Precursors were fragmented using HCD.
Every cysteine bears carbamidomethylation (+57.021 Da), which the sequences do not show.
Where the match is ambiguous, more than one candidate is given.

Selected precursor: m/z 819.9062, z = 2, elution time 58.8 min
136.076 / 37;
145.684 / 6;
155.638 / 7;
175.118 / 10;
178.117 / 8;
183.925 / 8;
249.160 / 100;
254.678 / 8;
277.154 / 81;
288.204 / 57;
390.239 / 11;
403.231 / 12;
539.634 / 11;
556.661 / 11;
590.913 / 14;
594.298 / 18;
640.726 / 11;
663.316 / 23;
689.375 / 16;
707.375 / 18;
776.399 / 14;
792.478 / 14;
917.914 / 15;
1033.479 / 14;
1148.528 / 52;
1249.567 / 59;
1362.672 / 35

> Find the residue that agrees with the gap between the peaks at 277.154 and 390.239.
The match is leucine or isoleucine (L/I): gap 113.085, residue mass 113.084.

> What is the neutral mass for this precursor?
Mass (neutral) 1637.798 Da, computed as (m/z − 1.00728) × 2.

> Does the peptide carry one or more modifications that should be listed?
No, there is none to report.

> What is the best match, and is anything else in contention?
YLLTDEQIMEDLR
Est. probability: 0.99

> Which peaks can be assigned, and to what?
imm(Y) at 136.076, y1 at 175.118, a2 at 249.160, b2 at 277.154, y2 at 288.204, b3 at 390.239, y3 at 403.231, y5 at 663.316, y6 at 776.399, y9 at 1148.528, y10 at 1249.567, y11 at 1362.672